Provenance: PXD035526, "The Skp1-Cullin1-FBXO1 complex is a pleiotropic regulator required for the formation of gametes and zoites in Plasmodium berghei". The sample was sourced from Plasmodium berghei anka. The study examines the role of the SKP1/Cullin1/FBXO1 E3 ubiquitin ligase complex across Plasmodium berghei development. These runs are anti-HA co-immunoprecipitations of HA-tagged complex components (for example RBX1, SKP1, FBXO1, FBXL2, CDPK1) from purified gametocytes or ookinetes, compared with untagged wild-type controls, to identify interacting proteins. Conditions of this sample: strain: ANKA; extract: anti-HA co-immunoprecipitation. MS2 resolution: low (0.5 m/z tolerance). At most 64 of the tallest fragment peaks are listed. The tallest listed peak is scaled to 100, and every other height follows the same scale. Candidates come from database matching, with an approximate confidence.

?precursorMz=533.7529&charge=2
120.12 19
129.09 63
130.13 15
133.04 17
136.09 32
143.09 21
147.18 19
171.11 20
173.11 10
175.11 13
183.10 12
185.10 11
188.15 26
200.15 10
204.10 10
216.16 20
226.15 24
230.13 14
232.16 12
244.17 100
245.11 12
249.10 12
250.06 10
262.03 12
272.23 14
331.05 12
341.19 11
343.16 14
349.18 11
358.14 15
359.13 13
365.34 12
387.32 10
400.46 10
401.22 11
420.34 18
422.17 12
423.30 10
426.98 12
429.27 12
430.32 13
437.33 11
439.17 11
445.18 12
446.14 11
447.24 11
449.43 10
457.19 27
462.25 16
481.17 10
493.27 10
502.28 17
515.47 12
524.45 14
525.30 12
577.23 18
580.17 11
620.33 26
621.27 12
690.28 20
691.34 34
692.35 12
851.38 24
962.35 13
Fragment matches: 147.18 -> y(1) +K | 244.17 -> y(2) +P | 343.16 -> y(3) +V | 457.19 -> y(5) +GG | 620.33 -> y(6) +Y | 691.34 -> y(7) +A | 851.38 -> y(8) +C[Carbamidomethyl] | 216.16 -> b(2) +NT | 447.24 -> b(4) +C[Carbamidomethyl]A | 129.09 -> y(1)-H2O | 226.15 -> y(2)-H2O | 358.14 -> b(3)-H2O | 188.15 -> a(2) | 136.09 -> imm(Y) | 621.27 -> y(6) isotope | 692.35 -> y(7) isotope
Possible peptides:
1) NTC[Carbamidomethyl]AYGGVPK 0.99
Mods: carbamidomethylation on C3
Formula: C45H71N13O15S
Precursor error: -0.1 ppm
Intensity explained: 43%
Bonds covered: 7 of 9
Measured neutral mass: 1065.491 Da